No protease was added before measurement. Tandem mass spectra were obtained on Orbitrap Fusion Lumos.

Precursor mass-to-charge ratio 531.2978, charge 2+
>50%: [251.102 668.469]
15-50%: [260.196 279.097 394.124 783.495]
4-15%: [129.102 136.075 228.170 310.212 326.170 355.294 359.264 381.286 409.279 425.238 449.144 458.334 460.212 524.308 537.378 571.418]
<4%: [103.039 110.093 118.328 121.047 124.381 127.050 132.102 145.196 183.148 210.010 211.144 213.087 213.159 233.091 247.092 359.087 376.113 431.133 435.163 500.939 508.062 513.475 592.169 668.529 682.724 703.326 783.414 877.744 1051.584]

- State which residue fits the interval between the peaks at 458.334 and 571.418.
  The match is leucine or isoleucine (L/I): gap 113.084, residue mass 113.084.

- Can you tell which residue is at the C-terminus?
  Residue: leucine or isoleucine (L/I).

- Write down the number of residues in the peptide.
  Length: 9 residues.

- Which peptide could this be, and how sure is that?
  DYDPLVVKL
Posterior probability: 99%

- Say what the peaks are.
  y1+ at 132.102, y2+ at 260.196, y3+ at 359.264, y4+ at 458.334, y5+ at 571.418, y6+ at 668.469, y7+ at 783.495, b2+ at 279.097, b3+ at 394.124, b6+ at 703.326, b3-H2O+ at 376.113, a2+ at 251.102, int(PL-CO) at 183.148, int(PL) at 211.144, int(DP) at 213.087, int(LV) at 213.159, int(VK) at 228.170, int(PLV) at 310.212, int(DPL) at 326.170, int(PLVV) at 409.279, int(DPLV) at 425.238, int(PLVVK) at 537.378, immonium Y at 136.075

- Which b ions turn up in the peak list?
  b2, b3 and b6.

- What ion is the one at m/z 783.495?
  Assignment for m/z 783.495: y7+, i.e. the last 7 residues (DPLVVKL), charge 1+.